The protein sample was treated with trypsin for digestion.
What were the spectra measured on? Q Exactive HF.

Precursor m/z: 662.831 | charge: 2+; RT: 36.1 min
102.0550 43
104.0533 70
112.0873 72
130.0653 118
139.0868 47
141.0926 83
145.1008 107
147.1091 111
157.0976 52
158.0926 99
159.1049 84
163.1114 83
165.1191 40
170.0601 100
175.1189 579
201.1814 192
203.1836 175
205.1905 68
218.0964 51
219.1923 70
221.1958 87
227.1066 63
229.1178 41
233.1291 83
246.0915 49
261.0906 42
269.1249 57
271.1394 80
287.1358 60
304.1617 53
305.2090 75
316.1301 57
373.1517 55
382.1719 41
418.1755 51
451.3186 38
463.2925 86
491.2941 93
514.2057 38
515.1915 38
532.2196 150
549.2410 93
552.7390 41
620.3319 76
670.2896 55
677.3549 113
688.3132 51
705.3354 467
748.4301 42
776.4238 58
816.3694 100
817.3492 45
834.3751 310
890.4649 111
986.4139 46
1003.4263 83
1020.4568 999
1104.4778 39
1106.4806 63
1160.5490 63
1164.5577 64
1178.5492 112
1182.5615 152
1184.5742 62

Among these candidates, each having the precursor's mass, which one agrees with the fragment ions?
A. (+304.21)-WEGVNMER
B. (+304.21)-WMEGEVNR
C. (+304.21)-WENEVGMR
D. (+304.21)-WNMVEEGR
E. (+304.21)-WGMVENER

Option A: (+304.21)-WEGVNMER. Matched b and y ion counts: 10 for A, 3 for B, 5 for C, 3 for D and 4 for E.

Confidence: secure, 99%
Peak assignments: 175.1189 -> y1 | 705.3354 -> y6 | 834.3751 -> y7 | 532.2196 -> y4-17 | 677.3549 -> b3 | 890.4649 -> b5 | 816.3694 -> y7-18 | 158.0926 -> y1-17 | 549.2410 -> y4 | 491.2941 -> b1 | 463.2925 -> a1 | 271.1394 -> int. GVN | 620.3319 -> b2 | 112.0873 -> R-17 immonium | 104.0533 -> M immonium | 287.1358 -> y2-17 | 776.4238 -> b4 | 304.1617 -> y2 | 418.1755 -> y3-17 | 688.3132 -> y6-17 | 817.3492 -> y7-17 | 102.0550 -> E immonium | 748.4301 -> a4